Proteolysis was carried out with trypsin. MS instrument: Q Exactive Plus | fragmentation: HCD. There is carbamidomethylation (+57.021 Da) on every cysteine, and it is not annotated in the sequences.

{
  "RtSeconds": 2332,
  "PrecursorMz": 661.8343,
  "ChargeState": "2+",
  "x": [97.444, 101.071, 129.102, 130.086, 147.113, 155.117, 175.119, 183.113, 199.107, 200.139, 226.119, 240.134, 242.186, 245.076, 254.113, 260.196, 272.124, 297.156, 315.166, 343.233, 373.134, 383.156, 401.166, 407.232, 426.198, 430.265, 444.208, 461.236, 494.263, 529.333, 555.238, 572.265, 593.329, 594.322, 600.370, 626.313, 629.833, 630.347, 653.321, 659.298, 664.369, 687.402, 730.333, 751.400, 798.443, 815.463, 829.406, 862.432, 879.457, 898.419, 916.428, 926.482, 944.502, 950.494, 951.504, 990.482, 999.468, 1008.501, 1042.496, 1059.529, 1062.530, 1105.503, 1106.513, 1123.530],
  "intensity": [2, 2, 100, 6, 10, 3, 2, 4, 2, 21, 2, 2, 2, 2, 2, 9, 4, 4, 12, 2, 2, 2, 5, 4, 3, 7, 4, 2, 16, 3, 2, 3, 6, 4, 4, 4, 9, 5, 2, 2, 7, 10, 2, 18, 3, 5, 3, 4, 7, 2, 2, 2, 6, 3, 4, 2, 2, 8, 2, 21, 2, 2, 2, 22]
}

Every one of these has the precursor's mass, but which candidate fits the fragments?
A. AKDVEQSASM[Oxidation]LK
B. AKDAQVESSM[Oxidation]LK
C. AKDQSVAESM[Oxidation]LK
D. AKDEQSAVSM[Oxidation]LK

D. b and y ions matched: 11 for A, 11 for B, 11 for C and 19 for D.

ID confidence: firm
Fragment annotation: 101.071 imm Q, 129.102 y1-H2O, 130.086 y1-NH3, 147.113 y1, 183.113 b2-NH3, 200.139 b2, 242.186 y2-H2O, 245.076 internal-DE, 260.196 y2, 297.156 b3-H2O, 315.166 b3, 343.233 y3-CH4SO, 373.134 internal-DEQ, 407.232 y3, 426.198 b4-H2O, 430.265 y4-CH4SO, 444.208 b4, 494.263 y4, 529.333 y5-CH4SO, 555.238 b5-NH3, 572.265 b5, 593.329 y5, 600.370 y6-CH4SO, 626.313 y11++, 629.833 precursor-CH4SO++, 653.321 precursor-NH3++, 659.298 b6, 664.369 y6, 687.402 y7-CH4SO, 730.333 b7, 751.400 y7, 815.463 y8-CH4SO, 829.406 b8, 862.432 y8-NH3, 879.457 y8, 898.419 b9-H2O, 916.428 b9, 944.502 y9-CH4SO, 990.482 y9-H2O, 999.468 b10-CH4SO, 1008.501 y9, 1059.529 y10-CH4SO, 1123.530 y10